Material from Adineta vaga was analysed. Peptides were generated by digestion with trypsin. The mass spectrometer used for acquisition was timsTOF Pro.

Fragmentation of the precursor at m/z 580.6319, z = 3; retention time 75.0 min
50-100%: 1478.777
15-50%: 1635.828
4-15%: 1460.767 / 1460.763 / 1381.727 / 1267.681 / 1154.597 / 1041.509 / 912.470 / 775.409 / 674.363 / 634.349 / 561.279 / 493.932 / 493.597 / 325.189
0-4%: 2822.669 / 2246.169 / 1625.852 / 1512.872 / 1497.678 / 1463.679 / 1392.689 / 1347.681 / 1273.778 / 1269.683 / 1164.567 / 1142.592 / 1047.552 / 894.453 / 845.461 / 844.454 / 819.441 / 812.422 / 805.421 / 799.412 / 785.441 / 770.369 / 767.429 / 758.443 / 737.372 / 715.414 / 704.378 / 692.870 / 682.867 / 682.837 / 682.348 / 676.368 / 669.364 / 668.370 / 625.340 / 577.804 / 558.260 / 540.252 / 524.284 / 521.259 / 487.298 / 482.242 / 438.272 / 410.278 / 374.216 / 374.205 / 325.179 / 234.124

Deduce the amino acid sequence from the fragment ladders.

The precursor appears at m/z 580.6319 with charge 3+; its neutral mass is 1738.874 Da.

We read the y series from the C-terminus, starting from water plus a proton (19.018):
y? 561.279: +542.261 = an open gap
y? 674.363: +113.084 = L/I
y? 775.409: +101.046 = T
y? 912.470: +137.061 = H
y? 1041.509: +129.039 = E
y? 1154.597: +113.088 = L/I
y? 1267.681: +113.084 = L/I
y? 1381.727: +114.046 = N
y? 1478.777: +97.050 = P
y? 1625.852: +147.075 = F
Going from the last y ion to the whole peptide (MH+): 114.03 = N

Sequence with mass gaps: NFPNLLEHTL[542.261 Da]. Leu and Ile weigh the same, so both are written L.

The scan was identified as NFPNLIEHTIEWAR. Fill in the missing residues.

EWAR accounts for the 542.261 gap (calc. 542.260).
Calculated mass 1738.879 Da; observed 1738.874 Da.

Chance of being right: 99%
Peak annotations: a2 (234.124), int PNL (325.189), int PNLI (438.272), y12+++ (493.597), y8++ (521.259), y4 (561.279), y9++ (577.804), y10-H2O++ (625.340), y10++ (634.349), y5 (674.363), int PNLIEH (704.378), y6 (775.409), y7-H2O (894.453), y7 (912.470), y8 (1041.509), y9 (1154.597), y10 (1267.681), y11 (1381.727), y12-H2O (1460.763), y12 (1478.777), y13 (1625.852)